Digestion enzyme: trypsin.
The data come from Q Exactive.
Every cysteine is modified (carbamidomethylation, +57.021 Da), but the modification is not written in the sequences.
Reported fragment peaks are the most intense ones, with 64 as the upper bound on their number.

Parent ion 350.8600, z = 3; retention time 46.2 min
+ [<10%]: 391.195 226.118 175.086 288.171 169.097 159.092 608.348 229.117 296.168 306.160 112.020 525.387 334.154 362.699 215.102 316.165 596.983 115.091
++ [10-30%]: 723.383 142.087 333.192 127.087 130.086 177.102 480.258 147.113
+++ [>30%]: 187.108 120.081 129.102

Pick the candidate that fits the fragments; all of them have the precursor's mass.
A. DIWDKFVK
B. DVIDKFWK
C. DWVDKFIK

Option B. Per candidate, the matched b and y ions number 2 for A, 6 for B and 1 for C.

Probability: 0.99
Identified fragments: {"187.108": "a2", "120.081": "imm. F", "129.102": "y1-H2O", "723.383": "y5", "333.192": "y2", "130.086": "y1-NH3", "480.258": "y3", "147.113": "y1", "391.195": "int DKF", "159.092": "imm. W", "608.348": "y4", "229.117": "int ID", "296.168": "y4-NH3^2", "306.160": "int FW-CO", "334.154": "int FW", "215.102": "b2", "316.165": "y2-NH3"}